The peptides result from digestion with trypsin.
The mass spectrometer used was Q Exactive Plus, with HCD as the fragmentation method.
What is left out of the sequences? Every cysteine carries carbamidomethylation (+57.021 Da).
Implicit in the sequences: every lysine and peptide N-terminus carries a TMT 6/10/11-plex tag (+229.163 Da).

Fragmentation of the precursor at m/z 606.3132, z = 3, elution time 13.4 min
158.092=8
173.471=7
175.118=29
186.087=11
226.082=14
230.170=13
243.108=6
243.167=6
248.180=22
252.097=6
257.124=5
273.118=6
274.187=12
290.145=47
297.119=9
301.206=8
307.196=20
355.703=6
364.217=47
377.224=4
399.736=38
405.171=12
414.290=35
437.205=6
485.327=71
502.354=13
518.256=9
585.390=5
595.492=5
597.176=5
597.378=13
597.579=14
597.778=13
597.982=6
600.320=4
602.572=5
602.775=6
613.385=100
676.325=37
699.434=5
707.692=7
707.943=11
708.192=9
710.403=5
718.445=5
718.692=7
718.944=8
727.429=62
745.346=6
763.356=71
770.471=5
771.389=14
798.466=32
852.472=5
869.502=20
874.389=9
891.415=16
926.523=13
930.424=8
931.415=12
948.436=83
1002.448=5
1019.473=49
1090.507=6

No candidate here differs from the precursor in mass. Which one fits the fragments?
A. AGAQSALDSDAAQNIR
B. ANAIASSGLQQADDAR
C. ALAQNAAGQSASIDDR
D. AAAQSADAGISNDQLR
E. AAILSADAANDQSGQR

C; ALAQNAAGQSASIDDR. Counting the matched b and y ions gives 2 for A, 2 for B, 19 for C, 2 for D and 3 for E.

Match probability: 0.99
Peak identities: y1 at 175.118; y2 at 290.145; y3 at 405.171; y4 at 518.256; y6 at 676.325; y7 at 763.356; y8 at 891.415; y9 at 948.436; y10 at 1019.473; y11 at 1090.507; y12++ at 602.775; b1 at 301.206; b2 at 414.290; b3 at 485.327; b4 at 613.385; b5 at 727.429; b6 at 798.466; b7 at 869.502; b8 at 926.523; y1-NH3 at 158.092; y2-NH3 at 273.118; y7-H2O at 745.346; y8-NH3 at 874.389; y8-H2O++ at 437.205; y9-H2O at 930.424; y9-NH3 at 931.415; y10-NH3 at 1002.448; b5-NH3 at 710.403; b7-NH3 at 852.472; a4 at 585.390; a5 at 699.434; a6 at 770.471; internal NA at 186.087; internal QN at 243.108; internal NAA at 257.124; intact tag at 230.170